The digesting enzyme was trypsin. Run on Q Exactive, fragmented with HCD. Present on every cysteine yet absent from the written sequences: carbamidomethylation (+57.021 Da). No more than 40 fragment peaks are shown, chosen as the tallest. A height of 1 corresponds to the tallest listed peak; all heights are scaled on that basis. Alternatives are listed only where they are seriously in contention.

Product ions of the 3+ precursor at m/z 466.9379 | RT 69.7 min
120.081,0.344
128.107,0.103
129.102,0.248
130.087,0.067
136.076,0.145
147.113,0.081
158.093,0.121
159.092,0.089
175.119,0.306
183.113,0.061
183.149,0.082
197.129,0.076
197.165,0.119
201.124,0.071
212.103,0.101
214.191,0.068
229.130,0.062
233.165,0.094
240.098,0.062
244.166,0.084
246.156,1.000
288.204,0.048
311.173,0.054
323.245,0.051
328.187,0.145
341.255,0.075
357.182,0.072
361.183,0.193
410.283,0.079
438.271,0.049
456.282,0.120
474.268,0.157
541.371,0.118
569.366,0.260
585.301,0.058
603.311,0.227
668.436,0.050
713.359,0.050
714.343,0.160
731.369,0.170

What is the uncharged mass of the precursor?
Subtract 1.00728 from the m/z and multiply the result by 3: 1397.792 Da.

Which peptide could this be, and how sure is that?
KIVDLVQELDAR (confidence 99%)

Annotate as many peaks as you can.
  158.093 y1-NH3
  175.119 y1
  214.191 a2
  229.130 y2-NH3
  246.156 y2
  323.245 b3-H2O
  328.187 int(IVD)
  341.255 b3
  357.182 y6-H2O^2
  361.183 y3
  438.271 b4-H2O
  456.282 b4
  474.268 y4
  541.371 a5
  569.366 b5
  585.301 y5-H2O
  603.311 y5
  668.436 b6
  713.359 y6-H2O
  714.343 y6-NH3
  731.369 y6

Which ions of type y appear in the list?
y1, y2, y3, y4, y5 and y6.